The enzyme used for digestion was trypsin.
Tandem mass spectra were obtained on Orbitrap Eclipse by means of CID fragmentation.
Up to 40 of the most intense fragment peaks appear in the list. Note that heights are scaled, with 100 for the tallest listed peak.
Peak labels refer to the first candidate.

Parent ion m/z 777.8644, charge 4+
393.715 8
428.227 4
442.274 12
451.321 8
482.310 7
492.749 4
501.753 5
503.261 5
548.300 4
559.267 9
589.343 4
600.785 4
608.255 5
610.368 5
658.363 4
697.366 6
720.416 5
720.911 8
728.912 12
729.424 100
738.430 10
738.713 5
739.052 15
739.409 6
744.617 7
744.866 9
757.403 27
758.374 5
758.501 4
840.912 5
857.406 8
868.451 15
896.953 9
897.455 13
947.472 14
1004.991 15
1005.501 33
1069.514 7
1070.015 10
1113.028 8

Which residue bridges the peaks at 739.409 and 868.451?
Difference 129.042, in line with glutamate (E) (residue mass 129.043).

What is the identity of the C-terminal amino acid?
Arginine (R).

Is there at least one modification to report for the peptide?
Yes. To report: a TMTpro tag on the N-terminus and phosphorylation on S3.

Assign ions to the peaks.
y4 at 482.310; y5 at 610.368; y6 at 739.409; y7 at 868.451; y8²⁺ at 503.261; y12²⁺ at 697.366; y16²⁺ at 896.953; y17²⁺ at 947.472; y18²⁺ at 1004.991; y19²⁺ at 1069.514; y20²⁺ at 1113.028; b1 at 442.274; b2 at 589.343; b7²⁺ at 608.255; b3-H3PO4 at 658.363; b4-H3PO4²⁺ at 393.715; b6-H3PO4²⁺ at 501.753; b7-H3PO4²⁺ at 559.267; y16²⁺ isotope at 897.455; y18²⁺ isotope at 1005.501; y19²⁺ isotope at 1070.015

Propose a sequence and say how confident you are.
[TMTpro]-HFS[Phospho]QSEDTGNEVFGALHEEQPLPR (0.95)

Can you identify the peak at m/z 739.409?
The ion y6 gives the peak at m/z 739.409; it corresponds to the last 6 residues (EQPLPR), charge 1+.

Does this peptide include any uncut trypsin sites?
Missed sites: 0.

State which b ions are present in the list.
b1, b2 and b7.